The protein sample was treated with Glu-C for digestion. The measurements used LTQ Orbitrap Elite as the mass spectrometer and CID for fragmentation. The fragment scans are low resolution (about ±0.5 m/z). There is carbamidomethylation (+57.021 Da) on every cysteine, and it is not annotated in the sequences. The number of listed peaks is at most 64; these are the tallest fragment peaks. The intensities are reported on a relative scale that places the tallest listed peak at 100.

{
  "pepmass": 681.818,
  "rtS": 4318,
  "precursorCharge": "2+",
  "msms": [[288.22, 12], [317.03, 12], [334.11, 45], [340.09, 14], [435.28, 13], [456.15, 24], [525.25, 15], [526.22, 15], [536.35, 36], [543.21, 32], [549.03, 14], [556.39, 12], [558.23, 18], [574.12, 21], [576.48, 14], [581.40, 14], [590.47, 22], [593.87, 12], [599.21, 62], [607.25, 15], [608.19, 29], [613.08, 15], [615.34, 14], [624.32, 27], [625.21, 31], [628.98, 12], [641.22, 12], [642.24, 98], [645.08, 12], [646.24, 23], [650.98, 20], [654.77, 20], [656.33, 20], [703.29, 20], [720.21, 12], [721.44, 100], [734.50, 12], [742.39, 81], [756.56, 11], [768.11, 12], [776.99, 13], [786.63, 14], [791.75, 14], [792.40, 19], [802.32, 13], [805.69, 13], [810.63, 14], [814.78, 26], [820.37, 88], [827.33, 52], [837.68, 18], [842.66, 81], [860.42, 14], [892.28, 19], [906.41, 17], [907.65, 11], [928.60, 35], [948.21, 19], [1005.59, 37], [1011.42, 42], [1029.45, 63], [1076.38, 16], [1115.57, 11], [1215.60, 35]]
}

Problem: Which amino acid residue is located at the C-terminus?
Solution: E, glutamate.

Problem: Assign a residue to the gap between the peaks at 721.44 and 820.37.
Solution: With a residue mass of 99.07, valine (V) matches the gap of 98.93.

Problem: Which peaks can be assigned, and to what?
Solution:
334.11 → y2 +WE
435.28 → y3 +T
536.35 → y4 +T
721.44 → y6 +GQ
820.37 → y7 +V
1005.59 → y9 +GQ
1076.38 → y10 +A
543.21 → b6
642.24 → b7 +V
827.33 → b9 +GQ
928.60 → b10 +T
1029.45 → b11 +T
1215.60 → b12 +W
646.24 → y5-18
703.29 → y6-18
802.32 → y7-18
340.09 → b4-18
525.25 → b6-18
526.22 → b6-17
624.32 → b7-18
1011.42 → b11-18

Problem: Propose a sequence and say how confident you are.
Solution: {"NATAGQVGQTTWE": "very high"}